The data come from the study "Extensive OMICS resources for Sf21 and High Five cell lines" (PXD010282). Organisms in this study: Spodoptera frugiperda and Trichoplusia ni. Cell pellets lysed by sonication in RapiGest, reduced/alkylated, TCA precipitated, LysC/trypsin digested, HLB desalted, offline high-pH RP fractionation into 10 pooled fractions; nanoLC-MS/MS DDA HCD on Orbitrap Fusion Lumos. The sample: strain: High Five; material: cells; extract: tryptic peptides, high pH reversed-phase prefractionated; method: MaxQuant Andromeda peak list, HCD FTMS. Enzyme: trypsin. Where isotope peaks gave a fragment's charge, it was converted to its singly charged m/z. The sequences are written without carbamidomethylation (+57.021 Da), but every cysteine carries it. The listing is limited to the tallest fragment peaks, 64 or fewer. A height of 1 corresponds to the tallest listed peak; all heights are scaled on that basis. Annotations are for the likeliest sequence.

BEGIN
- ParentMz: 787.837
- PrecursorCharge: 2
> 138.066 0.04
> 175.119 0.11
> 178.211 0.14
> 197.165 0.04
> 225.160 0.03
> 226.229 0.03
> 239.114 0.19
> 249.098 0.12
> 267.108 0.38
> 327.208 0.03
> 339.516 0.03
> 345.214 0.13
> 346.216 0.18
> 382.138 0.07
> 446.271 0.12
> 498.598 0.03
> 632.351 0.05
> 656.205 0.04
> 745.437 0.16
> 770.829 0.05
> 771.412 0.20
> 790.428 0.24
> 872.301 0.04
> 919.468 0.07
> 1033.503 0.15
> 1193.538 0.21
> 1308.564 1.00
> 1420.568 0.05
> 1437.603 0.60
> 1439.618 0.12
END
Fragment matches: 175.119 y1 | 446.271 y4 | 632.351 y5 | 790.428 y7 | 919.468 y8 | 1033.503 y9 | 1193.538 y10 | 1308.564 y11 | 1437.603 y12 | 267.108 b2 | 382.138 b3 | 656.205 b5 | 1420.568 y12-NH3 | 249.098 b2-H2O | 239.114 a2
Proposed sequence: HEDCNESAWSLAR, confident, 99%
Intensity explained: 73%
Bond coverage: 9 of 12
Protein: Uncharacterized protein LOC113500911 (LOC113500911, A0A7E5WAG9)
Location: 801-813
Measured neutral mass: 1573.659 Da